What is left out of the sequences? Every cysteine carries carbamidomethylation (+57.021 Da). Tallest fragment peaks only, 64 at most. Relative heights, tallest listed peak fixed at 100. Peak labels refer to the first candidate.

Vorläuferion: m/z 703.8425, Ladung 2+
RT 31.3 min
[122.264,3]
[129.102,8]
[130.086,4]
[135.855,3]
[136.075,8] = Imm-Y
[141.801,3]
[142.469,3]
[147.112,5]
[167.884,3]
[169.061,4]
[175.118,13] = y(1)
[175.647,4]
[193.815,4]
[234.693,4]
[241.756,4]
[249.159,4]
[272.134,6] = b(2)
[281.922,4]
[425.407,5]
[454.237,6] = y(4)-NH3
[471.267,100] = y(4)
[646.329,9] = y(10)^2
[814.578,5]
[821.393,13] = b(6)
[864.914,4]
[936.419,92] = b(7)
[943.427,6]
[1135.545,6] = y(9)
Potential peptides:
#1 DRAYW[+15.9949]LDPAQR (prob. 0.70)

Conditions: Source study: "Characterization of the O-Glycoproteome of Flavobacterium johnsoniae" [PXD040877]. Sample source (organism): Flavobacterium johnsoniae UW101. Sample conditions: strain: UW101; extract: SDS-PAGE gel bands, trypsin digest. Proteins were proteolysed with trypsin. Instrument: Orbitrap Fusion Lumos.